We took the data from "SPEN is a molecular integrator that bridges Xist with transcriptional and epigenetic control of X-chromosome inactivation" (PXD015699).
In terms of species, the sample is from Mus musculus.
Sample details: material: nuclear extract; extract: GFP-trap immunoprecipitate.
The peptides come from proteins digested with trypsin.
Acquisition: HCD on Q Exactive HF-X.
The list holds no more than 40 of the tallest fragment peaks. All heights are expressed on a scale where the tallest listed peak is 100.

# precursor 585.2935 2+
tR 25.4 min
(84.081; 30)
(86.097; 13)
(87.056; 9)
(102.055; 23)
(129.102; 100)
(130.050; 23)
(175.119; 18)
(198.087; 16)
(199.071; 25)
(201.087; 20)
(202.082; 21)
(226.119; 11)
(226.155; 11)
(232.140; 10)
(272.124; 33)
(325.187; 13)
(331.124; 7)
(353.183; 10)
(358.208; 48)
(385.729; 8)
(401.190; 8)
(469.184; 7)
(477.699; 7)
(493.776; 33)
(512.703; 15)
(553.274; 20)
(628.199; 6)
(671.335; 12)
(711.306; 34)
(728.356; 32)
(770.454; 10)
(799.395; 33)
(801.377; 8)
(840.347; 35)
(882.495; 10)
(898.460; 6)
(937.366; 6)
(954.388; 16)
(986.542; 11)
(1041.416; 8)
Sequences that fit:
1) EAAVAGPSEPGGK 0.99
Mods: none
Chemical formula: C49H80N14O19
Calculated monoisotopic mass: 1168.5724 Da
Bond coverage: 6 of 12
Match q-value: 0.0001
Protein: G patch domain-containing protein 8 (Gpatch8, A2A6A1)
Position in protein: 467-479
Species: Mus musculus
Measured neutral mass: 1168.572 Da
Order not fixed by the main ion series: E1-A2, P7-E9, P10-K13
Ions assigned: 84.081 = imm. K-NH3, 102.055 = a1, 129.102 = y1-H2O, 201.087 = b2, 226.119 = internal-AGP, 272.124 = b3, 325.187 = internal-VAGP, 353.183 = b4-H2O, 358.208 = y4, 671.335 = y7, 728.356 = y8, 799.395 = y9, 898.460 = y10